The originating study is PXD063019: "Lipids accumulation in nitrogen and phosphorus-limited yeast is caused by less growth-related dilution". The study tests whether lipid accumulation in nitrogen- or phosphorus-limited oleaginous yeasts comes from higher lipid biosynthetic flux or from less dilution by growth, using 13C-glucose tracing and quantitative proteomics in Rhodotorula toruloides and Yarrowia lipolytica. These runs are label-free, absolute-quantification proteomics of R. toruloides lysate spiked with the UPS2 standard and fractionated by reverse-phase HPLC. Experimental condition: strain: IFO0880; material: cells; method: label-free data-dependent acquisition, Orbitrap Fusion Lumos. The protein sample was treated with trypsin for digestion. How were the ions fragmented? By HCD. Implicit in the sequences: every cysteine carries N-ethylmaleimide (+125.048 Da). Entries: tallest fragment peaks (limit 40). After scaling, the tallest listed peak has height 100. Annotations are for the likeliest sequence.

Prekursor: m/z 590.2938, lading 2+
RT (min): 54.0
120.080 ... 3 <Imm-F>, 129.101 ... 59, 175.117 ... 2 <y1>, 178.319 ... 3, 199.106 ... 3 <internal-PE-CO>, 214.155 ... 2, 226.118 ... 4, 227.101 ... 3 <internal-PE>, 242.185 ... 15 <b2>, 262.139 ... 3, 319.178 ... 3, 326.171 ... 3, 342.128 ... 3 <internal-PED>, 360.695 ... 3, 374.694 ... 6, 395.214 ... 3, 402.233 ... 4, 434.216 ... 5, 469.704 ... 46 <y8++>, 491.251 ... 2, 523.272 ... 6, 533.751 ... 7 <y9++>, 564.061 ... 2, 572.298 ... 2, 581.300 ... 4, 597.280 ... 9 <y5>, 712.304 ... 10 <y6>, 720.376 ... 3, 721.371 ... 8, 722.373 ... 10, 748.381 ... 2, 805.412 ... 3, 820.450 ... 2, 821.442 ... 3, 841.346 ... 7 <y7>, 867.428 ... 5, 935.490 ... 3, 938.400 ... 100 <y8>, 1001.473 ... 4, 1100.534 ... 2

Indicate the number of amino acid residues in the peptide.
It contains 10 residues.

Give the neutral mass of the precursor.
Neutral mass: 1178.573 Da; formula: (m/z − 1.00728) × 2.

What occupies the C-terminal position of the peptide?
Arginine (R)

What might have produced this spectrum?
- LKPEDFGMSR: 99%

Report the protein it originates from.
homocitrate synthase (AAT19DRAFT_14856, A0A2T0A909, Rhodotorula toruloides), residues 367 to 376; number of other genes with the same peptide: 1.

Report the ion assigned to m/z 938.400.
The ion y8 accounts for m/z 938.400: the last 8 residues (PEDFGMSR), charge 1+.